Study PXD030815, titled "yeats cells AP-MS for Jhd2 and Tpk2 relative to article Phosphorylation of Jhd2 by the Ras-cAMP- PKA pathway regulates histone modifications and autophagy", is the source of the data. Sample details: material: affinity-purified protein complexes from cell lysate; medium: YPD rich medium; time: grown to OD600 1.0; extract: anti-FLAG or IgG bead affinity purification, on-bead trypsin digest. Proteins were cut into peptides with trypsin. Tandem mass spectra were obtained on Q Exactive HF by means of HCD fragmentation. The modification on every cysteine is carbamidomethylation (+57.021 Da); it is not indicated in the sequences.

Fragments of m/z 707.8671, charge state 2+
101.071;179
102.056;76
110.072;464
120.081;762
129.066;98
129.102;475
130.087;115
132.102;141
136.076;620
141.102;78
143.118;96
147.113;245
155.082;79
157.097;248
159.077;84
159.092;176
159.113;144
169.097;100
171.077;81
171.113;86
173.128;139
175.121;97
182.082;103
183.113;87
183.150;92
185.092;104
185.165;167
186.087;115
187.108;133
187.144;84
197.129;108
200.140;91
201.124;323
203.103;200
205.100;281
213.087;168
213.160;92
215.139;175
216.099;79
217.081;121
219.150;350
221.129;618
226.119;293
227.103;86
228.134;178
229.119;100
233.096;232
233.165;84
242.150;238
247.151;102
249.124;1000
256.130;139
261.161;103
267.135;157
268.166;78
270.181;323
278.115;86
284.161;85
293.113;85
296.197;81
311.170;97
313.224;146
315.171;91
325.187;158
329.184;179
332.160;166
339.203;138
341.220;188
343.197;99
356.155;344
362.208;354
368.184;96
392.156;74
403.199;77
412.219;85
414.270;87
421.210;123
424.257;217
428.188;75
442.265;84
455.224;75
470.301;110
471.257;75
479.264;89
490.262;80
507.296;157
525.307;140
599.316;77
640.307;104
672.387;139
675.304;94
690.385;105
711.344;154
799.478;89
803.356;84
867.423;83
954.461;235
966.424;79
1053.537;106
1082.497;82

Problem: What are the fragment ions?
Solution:
y3 +HEA: 356.155
y4 +V: 455.224
y6 +AN: 640.307
y7 +A: 711.344
y9 +GV: 867.423
y10 +S: 954.461
y11 +V: 1053.537
b2 +TF: 249.124
b3 +L: 362.208
a2: 221.129
int GVA: 228.134
int VAA: 242.150
int VSGV: 343.197
immonium E: 102.056
immonium H: 110.072
immonium F: 120.081

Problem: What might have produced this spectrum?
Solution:
#1 TFLVSGVAANVHEA [0.99]

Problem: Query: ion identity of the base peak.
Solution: Peak m/z 249.124 -> b2: the first 2 residues (TF), charge 1+.

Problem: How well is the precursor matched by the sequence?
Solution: -3.9 ppm, based on a calculated m/z of 707.8699.